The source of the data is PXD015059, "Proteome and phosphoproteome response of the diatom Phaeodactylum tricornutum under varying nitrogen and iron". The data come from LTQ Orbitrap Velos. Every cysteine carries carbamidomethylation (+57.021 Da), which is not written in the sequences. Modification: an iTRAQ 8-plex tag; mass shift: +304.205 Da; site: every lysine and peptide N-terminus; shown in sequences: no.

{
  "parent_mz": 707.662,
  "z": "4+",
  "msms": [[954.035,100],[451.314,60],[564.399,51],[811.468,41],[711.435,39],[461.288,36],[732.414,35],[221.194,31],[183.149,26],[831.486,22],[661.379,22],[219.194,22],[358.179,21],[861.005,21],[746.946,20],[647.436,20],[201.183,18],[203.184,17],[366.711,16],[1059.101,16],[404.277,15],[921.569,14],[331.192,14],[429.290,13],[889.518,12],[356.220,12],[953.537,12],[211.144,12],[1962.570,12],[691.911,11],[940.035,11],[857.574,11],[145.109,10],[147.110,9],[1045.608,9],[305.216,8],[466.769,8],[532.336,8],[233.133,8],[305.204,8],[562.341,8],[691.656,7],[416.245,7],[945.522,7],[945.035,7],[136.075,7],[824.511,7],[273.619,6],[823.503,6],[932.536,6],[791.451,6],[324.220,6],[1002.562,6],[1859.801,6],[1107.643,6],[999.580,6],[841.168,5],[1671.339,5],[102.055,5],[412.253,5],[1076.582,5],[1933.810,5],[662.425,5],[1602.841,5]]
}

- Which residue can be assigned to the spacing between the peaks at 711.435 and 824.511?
  The gap comes to 113.076. The residue that fits is leucine or isoleucine (L/I), residue mass 113.084.

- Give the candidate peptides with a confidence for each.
  VQEAVTQKEVGEPIM(+15.99)IK
Certainty: high

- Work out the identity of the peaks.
  451.314 (y1); 564.399 (y2); 711.435 (y3); 356.220 (y3++); 824.511 (y4); 921.569 (y5); 461.288 (y5++); 1107.643 (y7); 404.277 (b1); 532.336 (b2); 661.379 (b3); 732.414 (b4); 831.486 (b5); 932.536 (b6); 746.946 (b8++); 811.468 (b9++); 861.005 (b10++); 889.518 (b11++); 954.035 (b12++); 1002.562 (b13++); 1059.101 (b14++); 647.436 (y3-CH4SO); 324.220 (y3-CH4SO++); 857.574 (y5-CH4SO); 429.290 (y5-CH4SO++); 940.035 (y11-NH3++); 945.035 (b12-H2O++); 945.522 (b12-NH3++); 691.656 (p-CH4SO++++); 183.149 (int. PI-CO); 211.144 (int. PI); 358.179 (int. PIM(+15.99)); 562.341 (int. KE); 791.451 (int. TQKE); 102.055 (Imm-E); 305.216 (cleaved tag); 691.911 (p-CH4SO++++ isotope)

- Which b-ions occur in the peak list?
  b1, b2, b3, b4, b5, b6, b8, b9, b10, b11, b12, b13 and b14.

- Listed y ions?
  y1, y2, y3, y4, y5 and y7.